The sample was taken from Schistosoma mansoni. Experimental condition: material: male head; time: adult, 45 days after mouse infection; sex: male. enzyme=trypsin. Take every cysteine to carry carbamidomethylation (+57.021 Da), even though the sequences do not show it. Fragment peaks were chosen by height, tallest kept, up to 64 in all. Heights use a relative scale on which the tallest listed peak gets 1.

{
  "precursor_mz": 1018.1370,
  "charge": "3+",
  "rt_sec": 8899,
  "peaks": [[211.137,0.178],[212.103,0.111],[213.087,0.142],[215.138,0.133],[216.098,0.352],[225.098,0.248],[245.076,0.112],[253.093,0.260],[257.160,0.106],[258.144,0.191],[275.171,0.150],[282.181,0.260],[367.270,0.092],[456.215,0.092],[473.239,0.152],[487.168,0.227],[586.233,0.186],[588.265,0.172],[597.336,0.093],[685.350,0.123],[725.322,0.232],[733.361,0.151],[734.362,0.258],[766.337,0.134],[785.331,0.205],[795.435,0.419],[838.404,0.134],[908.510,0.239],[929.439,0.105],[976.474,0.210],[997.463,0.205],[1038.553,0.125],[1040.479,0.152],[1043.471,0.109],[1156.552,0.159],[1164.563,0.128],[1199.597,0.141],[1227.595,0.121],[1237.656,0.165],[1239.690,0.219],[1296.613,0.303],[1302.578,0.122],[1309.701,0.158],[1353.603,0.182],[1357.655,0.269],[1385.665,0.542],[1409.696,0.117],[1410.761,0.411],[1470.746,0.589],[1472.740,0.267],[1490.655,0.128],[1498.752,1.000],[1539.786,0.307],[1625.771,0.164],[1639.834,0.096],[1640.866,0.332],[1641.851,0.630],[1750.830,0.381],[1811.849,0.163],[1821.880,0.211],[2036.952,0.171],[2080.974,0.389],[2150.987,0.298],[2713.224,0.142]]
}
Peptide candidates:
1) SQLEAERDNLASALHDAEEALHDM[+15.9949]DQK	high, 90%
Modified residues: oxidation on M24
Elemental formula: C124H198N38O50S
Matched intensity: 42%
Backbone bonds with an ion: 12 of 26
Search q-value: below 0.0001
Precursor neutral mass: 3051.389 Da
Marked peaks: 275.17 is y(2) | 1302.58 is y(11) | 216.10 is b(2) | 929.44 is b(8) | 1043.47 is b(9) | 1156.55 is b(10) | 1227.60 is b(11) | 1385.67 is b(13) | 1498.75 is b(14) | 1750.83 is b(16) | 1821.88 is b(17) | 1040.48 is b(19)^2 | 2150.99 is b(20) | 257.16 is y(2)-H2O | 258.14 is y(2)-NH3 | 588.27 is y(5)-CH4SO | 725.32 is y(6)-CH4SO | 838.40 is y(7)-CH4SO | 1490.66 is y(13)-CH4SO | 1353.60 is y(24)-H2O^2 | 456.22 is b(8)-H2O^2 | 1296.61 is b(12)-H2O | 1199.60 is a(11) | 1470.75 is a(14)